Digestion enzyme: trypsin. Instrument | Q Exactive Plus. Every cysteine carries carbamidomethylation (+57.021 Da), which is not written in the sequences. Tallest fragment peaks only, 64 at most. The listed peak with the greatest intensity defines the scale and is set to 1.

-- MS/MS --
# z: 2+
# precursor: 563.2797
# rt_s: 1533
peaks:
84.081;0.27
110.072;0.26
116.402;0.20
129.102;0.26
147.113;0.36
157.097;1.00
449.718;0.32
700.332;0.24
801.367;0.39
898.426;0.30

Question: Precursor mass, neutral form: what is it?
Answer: Subtract 1.00728 from the m/z and multiply the result by 2: 1124.545 Da.

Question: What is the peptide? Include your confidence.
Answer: VGAPTHDDVSK, probability 99%

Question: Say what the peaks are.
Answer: 84.081 -> immonium K-NH3, 110.072 -> immonium H, 129.102 -> a2, 147.113 -> y1, 157.097 -> b2, 449.718 -> y8 2+, 700.332 -> y6, 801.367 -> y7, 898.426 -> y8

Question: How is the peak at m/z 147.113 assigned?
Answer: Ion y1 is the peak at m/z 147.113: the last residue (K), charge 1+.

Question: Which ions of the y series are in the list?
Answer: y1, y6, y7 and y8.

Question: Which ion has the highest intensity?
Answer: m/z 157.097 corresponds to b2, i.e. the first 2 residues (VG), charge 1+.

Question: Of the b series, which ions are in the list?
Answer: b2.